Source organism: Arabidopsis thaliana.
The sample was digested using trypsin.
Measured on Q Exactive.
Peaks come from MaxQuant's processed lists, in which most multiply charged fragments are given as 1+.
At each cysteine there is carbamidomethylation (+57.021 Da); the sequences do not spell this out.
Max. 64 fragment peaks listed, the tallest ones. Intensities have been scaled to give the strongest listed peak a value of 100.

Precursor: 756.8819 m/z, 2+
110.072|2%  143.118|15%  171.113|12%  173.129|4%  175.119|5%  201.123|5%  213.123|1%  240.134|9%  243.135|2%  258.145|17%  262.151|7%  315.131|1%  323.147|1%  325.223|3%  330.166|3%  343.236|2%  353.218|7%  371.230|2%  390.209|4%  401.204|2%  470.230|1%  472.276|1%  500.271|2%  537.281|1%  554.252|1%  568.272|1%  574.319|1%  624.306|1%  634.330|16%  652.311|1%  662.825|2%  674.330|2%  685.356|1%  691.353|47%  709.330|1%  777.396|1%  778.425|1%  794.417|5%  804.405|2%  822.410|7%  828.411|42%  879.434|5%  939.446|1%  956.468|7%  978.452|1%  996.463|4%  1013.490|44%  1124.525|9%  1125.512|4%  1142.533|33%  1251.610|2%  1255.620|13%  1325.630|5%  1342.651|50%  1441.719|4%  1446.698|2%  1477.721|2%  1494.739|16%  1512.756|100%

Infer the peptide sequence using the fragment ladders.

For precursor m/z 756.8819 and charge 2+: neutral mass 1511.749 Da.

Take water plus a proton (19.018) as the start and read the y series from the C-terminus:
y1 175.119: +156.101 = R
y2 262.151: +87.032 = S
y3 390.209: +128.058 = Q
y4 537.281: +147.072 = F
y5 634.330: +97.049 = P
y6 691.353: +57.023 = G
y7 828.411: +137.058 = H
y8 956.468: +128.057 = Q
y9 1013.490: +57.022 = G
y10 1142.533: +129.043 = a mass that would fit E
y11 1255.620: +113.087 = L/I
y12 1342.651: +87.031 = S
y13 1441.719: +99.068 = V
Last y ion to MH+: 71.04 = A

We read the b series from the N-terminus, starting from a proton (1.007):
b2 171.113: +170.106 = tentatively A + V, or G + L/I, order unknown
b3 258.145: +87.032 = S
b4 371.230: +113.085 = L/I
b5 500.271: +129.041 = a mass that would fit E
b7 685.356: +185.085 = tentatively A + N, or G + Q, order unknown
b8 822.410: +137.054 = H
b9 879.434: +57.024 = G
b? 1251.610: +372.176 = a mass that would fit W + W
The gap from the last b ion to the whole peptide (MH+, less water) is 243.14, which corresponds to tentatively D + K, or R + S, order unknown

What the steps support is AVSL[129.041 Da]GQHGPFQSR; they leave the rest open. Leu and Ile weigh the same, so both are written L.

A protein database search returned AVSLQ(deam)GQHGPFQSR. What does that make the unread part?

Q(deam) accounts for the 129.041 gap (calc. 129.043).
The whole peptide comes to 1511.748 Da, against 1511.749 measured.

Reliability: 99%
What each peak is:
mz,ion
175.119,y1
262.151,y2
390.209,y3
537.281,y4
634.330,y5
691.353,y6
828.411,y7
956.468,y8
1013.490,y9
1142.533,y10
1255.620,y11
1342.651,y12
1441.719,y13
171.113,b2
258.145,b3
371.230,b4
500.271,b5
685.356,b7
822.410,b8
879.434,b9
1251.610,b12
674.330,y6-NH3
939.446,y8-NH3
470.230,y8-NH3++
996.463,y9-NH3
1124.525,y10-H2O
1125.512,y10-NH3
1325.630,y12-NH3
662.825,y12-H2O++
240.134,b3-H2O
353.218,b4-H2O
804.405,b8-H2O
143.118,a2
343.236,a4
472.276,a5
794.417,a8
1512.756,prec
173.129,int. SL-CO
201.123,int. SL
243.135,int. LQ(deam)
315.131,int. Q(deam)GQ
323.147,int. GQH
330.166,int. SLQ(deam)
110.072,immonium H